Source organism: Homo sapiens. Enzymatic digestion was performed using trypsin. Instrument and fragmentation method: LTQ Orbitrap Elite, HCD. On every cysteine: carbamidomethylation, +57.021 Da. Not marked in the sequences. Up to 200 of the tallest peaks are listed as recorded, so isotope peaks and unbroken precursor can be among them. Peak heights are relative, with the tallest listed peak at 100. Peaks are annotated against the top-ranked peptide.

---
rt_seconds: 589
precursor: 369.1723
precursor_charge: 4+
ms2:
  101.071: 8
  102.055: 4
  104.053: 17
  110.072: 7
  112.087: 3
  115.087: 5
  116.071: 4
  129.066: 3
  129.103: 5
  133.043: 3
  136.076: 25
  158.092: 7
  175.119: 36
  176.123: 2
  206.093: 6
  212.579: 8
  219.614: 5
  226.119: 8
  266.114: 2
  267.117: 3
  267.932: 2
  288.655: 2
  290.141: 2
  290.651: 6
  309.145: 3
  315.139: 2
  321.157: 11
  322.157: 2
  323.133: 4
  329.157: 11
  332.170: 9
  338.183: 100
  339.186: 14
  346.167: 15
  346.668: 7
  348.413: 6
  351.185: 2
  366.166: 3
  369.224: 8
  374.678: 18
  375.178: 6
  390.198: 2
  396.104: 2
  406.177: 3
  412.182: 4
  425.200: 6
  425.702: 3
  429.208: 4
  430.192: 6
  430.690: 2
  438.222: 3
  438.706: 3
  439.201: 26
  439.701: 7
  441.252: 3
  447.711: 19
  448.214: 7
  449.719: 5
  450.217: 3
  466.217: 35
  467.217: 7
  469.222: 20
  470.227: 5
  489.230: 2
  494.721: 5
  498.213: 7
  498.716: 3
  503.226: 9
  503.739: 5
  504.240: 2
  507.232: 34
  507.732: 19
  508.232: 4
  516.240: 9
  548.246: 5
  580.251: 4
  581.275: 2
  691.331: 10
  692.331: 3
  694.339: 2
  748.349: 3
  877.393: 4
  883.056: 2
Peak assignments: 175.119 [y1] | 338.183 [y2] | 469.222 [y3] | 329.157 [b3] | 466.217 [b4] | 691.331 [b6] | 346.167 [b6^2] | 748.349 [b7] | 374.678 [b7^2] | 877.393 [b8] | 439.201 [b8^2] | 503.226 [b9^2] | 158.092 [y1-NH3] | 321.157 [y2-NH3] | 580.251 [y4-NH3] | 366.166 [b7-NH3^2] | 430.192 [b8-H2O^2] | 494.721 [b9-NH3^2] | 438.222 [a4] | 226.119 [PQ internal] | 412.182 [PQGE internal] | 101.071 [Q immonium] | 102.055 [E immonium] | 104.053 [M immonium] | 110.072 [H immonium] | 112.087 [R-NH3 immonium] | 136.076 [Y immonium] | 176.123 [y1 M+1] | 322.157 [y2-NH3 M+1] | 339.186 [y2 M+1] | 346.668 [b6^2 M+1] | 375.178 [b7^2 M+1] | 430.690 [b8-H2O^2 M+1] | 439.701 [b8^2 M+1] | 467.217 [b4 M+1] | 470.227 [y3 M+1] | 692.331 [b6 M+1]
Peptide call: DGRHPQGEQMYR
ID confidence: 0.99
Other possibilities: none found
Modified residues: none; Calculated mass: 1472.6579 Da; Cleavages seen: 8 of 11; Source protein: Plectin (PLEC, Q15149); Protein positions: 598-609; Protein's organism: Homo sapiens; Measured neutral mass: 1472.660 Da; Order taken from the database: D1-R3, P5-Q6